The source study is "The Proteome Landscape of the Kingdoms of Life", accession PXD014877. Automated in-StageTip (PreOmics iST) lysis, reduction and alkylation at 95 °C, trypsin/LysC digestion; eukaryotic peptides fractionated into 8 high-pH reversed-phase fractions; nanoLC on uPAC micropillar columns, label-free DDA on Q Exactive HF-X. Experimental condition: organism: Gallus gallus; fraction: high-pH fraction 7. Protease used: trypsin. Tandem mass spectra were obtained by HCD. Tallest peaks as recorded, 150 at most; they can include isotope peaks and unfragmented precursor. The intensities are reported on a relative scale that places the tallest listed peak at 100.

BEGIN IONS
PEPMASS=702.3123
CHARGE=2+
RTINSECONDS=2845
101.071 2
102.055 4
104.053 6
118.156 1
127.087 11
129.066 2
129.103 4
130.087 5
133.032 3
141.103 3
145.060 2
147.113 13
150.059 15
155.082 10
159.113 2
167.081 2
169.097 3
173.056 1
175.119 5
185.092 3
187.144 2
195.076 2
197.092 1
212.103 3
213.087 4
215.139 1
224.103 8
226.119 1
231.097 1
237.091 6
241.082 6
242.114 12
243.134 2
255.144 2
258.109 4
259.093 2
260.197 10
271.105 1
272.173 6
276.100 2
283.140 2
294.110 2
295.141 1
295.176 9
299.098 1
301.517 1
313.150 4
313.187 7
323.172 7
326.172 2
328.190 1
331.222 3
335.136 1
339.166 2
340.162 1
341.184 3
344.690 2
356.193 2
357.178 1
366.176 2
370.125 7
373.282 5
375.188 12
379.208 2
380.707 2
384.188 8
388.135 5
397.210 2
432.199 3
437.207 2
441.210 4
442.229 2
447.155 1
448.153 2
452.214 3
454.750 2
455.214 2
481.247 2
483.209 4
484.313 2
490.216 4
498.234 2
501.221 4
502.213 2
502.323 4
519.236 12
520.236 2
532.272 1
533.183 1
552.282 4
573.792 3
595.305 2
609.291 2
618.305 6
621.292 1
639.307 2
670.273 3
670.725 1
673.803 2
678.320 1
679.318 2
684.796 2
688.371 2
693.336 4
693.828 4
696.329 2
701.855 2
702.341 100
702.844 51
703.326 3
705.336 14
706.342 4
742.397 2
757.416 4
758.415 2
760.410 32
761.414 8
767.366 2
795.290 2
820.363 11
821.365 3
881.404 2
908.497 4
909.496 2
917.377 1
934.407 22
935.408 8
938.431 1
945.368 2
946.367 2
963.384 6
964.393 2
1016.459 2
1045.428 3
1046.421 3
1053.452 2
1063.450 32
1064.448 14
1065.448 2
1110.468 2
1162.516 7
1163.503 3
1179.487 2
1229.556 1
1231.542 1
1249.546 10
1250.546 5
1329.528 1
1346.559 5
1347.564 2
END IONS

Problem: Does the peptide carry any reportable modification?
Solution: Affirmative: carbamidomethylation on C11.

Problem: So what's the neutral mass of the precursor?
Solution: 1402.610 Da = 2 × (m/z − 1.00728).

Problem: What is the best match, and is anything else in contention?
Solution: GPSVENDSVSC(cam)PR
Match probability: 0.99
Other possibilities: none found

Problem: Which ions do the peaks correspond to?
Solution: 102.055 is immonium E | 127.087 is a2 | 155.082 is b2 | 175.119 is y1 | 224.103 is b3-H2O | 242.114 is b3 | 255.144 is y2-NH3 | 272.173 is y2 | 313.187 is a4 | 323.172 is b4-H2O | 341.184 is b4 | 432.199 is y3 | 452.214 is b5-H2O | 501.221 is y4-H2O | 502.213 is y4-NH3 | 519.236 is y4 | 520.236 is y4 13C | 618.305 is y5 | 673.803 is y12^2+ | 705.336 is y6 | 706.342 is y6 13C | 820.363 is y7 | 821.365 is y7 13C | 917.377 is y8-NH3 | 934.407 is y8 | 935.408 is y8 13C | 1063.450 is y9 | 1064.448 is y9 13C | 1065.448 is y9 13C2 | 1162.516 is y10 | 1231.542 is y11-H2O | 1249.546 is y11 | 1250.546 is y11 13C

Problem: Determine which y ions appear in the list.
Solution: y1, y2, y3, y4, y5, y6, y7, y8, y9, y10, y11 and y12.

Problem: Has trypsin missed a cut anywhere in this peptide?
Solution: Missed cleavages: none.

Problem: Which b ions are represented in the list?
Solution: b2, b3 and b4.

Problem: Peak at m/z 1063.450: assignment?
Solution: m/z 1063.450 is labelled y9, which refers to the last 9 residues (ENDSVSCPR), charge 1+.